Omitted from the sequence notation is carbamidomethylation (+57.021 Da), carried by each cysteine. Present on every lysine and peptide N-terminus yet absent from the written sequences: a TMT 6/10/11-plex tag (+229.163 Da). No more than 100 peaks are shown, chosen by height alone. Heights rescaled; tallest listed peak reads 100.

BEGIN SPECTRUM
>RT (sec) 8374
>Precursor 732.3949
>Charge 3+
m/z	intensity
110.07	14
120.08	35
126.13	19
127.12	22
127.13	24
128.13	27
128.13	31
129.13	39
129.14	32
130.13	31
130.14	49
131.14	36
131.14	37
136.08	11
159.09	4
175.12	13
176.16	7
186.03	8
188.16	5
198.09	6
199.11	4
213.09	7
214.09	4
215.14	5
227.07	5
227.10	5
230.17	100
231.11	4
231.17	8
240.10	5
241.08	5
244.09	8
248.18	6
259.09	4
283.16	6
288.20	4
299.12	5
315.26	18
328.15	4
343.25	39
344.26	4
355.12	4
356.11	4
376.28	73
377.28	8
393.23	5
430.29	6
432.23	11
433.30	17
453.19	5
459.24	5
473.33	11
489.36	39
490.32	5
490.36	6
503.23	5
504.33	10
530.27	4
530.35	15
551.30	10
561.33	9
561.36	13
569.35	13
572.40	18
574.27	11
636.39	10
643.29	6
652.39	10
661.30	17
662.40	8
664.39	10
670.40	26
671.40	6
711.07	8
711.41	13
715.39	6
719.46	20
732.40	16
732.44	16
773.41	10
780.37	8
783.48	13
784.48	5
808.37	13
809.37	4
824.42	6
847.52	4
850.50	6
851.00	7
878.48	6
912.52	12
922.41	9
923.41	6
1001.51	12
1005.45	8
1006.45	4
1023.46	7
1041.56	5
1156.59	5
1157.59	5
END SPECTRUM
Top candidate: IPETLEEDQQFM[+15.9949]LK
P(correct): 99%
Modified residues: oxidation on M12
Calculated monoisotopic mass: 2194.1597 Da
Intensity explained: 62%
Backbone bonds with an ion: 10 of 13
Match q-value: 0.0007
Measured neutral mass: 2194.163 Da
Order not shown by the fragments: P2-E3, Q9-F11
Interpreted peaks:
imm F: 120.08
reporter ion: 126.13
reporter ion: 127.12
reporter ion: 127.13
reporter ion: 128.13
reporter ion: 128.13
reporter ion: 129.13
reporter ion: 129.14
reporter ion: 130.13
reporter ion: 130.14
reporter ion: 131.14
reporter ion: 131.14
intact tag: 230.17
intact tag iso1: 231.17
a1: 315.26
int. PET: 328.15
b1: 343.25
b1 iso1: 344.26
y1: 376.28
y1 iso1: 377.28
y2: 489.36
y2 iso1: 490.36
b3: 569.35
y3-64: 572.40
y3: 636.39
b4-18: 652.39
b4: 670.40
b4 iso1: 671.40
y4-64: 719.46
b5: 783.48
b5 iso1: 784.48
y5-64: 847.52
b6: 912.52
b7: 1041.56
b8: 1156.59
b8 iso1: 1157.59

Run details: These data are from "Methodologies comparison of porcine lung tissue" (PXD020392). The sample originates from Sus scrofa domesticus. Experimental condition: material: lung tissue; tmt mix: control and hydrogen sulfide inhalation lung samples; fraction: fraction 4. Proteolysis: trypsin. The instrument in this experiment was Orbitrap Fusion Lumos; ions were fragmented by HCD.